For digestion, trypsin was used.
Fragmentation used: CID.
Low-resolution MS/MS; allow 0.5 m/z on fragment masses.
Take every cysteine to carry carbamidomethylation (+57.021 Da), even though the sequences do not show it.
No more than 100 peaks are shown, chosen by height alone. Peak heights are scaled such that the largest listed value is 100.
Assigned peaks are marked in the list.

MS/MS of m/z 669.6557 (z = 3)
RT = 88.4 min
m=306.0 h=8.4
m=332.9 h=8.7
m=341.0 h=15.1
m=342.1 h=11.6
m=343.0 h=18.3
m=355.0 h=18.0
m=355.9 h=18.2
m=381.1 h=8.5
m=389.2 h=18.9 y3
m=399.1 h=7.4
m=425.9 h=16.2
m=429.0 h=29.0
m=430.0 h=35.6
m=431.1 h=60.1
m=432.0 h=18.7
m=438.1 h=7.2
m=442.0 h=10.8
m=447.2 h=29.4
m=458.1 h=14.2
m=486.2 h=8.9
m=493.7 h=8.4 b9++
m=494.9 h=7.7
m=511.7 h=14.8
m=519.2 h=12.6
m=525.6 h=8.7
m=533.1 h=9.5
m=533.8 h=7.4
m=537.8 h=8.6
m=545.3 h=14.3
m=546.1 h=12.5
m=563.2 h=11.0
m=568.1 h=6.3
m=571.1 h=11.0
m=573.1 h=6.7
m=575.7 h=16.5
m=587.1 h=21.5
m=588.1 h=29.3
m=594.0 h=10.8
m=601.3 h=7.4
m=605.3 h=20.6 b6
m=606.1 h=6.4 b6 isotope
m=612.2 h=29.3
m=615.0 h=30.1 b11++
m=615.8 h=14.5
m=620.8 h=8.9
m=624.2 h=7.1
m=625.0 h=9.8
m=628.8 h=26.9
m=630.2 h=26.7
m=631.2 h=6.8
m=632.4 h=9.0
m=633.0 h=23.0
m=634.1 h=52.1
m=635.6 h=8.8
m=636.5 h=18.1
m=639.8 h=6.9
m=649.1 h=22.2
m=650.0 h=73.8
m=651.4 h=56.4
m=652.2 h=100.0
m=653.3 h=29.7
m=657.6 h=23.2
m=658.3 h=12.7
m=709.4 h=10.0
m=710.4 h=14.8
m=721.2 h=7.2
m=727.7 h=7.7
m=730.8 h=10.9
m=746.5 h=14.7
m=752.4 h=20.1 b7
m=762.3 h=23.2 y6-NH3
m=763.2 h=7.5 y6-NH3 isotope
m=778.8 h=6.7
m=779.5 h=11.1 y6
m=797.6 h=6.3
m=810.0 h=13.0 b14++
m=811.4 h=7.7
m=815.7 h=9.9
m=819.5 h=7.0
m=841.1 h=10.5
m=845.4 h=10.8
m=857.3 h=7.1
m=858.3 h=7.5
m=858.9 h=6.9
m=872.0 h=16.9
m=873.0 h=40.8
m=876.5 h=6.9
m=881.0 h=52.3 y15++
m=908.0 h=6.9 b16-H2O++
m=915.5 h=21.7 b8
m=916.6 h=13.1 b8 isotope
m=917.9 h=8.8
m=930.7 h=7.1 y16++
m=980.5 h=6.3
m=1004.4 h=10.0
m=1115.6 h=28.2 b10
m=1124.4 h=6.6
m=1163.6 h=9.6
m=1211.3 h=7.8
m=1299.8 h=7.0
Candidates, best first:
1. FVSDGVFYAELNEM[Oxidation]LTR (0.98)
Modified residues: oxidation on M14 | Chemical formula: C90H135N21O29S | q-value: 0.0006